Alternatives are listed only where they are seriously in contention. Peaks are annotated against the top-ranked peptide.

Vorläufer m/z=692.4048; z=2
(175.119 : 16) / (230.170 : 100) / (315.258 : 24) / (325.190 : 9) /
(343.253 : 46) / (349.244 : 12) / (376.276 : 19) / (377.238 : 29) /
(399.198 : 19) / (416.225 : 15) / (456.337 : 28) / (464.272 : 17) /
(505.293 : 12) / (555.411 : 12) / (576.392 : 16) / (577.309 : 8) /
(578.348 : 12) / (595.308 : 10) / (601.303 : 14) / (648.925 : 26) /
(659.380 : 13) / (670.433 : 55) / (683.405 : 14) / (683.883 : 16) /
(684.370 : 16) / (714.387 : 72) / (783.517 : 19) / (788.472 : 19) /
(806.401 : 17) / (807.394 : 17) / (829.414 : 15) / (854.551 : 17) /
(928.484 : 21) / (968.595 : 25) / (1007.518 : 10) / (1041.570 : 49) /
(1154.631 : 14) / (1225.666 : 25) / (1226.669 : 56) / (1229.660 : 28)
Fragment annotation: 175.119 y1 +R; 416.225 y4 +PSG; 601.303 y6 +AN; 714.387 y7 +L; 829.414 y8 +D; 928.484 y9 +V; 1041.570 y10 +L; 343.253 b1 +(tmt)-I; 456.337 b2 +L; 555.411 b3 +V; 670.433 b4 +D; 783.517 b5 +L; 854.551 b6 +A; 968.595 b7 +N; 399.198 y4-NH3; 315.258 a1; 683.405 prec-H2O^2; 230.170 cleaved tag
Best match: (tmt)-ILVDLANPSGR [secure, 99%]
Chemical formula: C58[13C]4H107N16[15N]O18
Precursor mass error: -9.7 ppm
Explained intensity: 58%
Cleavages seen: 8 of 10
From protein: Plexin-A1 (Plxna1, P70206)
Location: 458-468
Organism: Mus musculus
Observed mass: 1382.795 Da

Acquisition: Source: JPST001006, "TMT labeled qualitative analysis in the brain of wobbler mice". Species: Mus musculus. Sample details: material: brain; tmt mix: wobbler and wild type; fraction: 5. The proteins were cleaved with trypsin. Analysis was carried out on Q Exactive.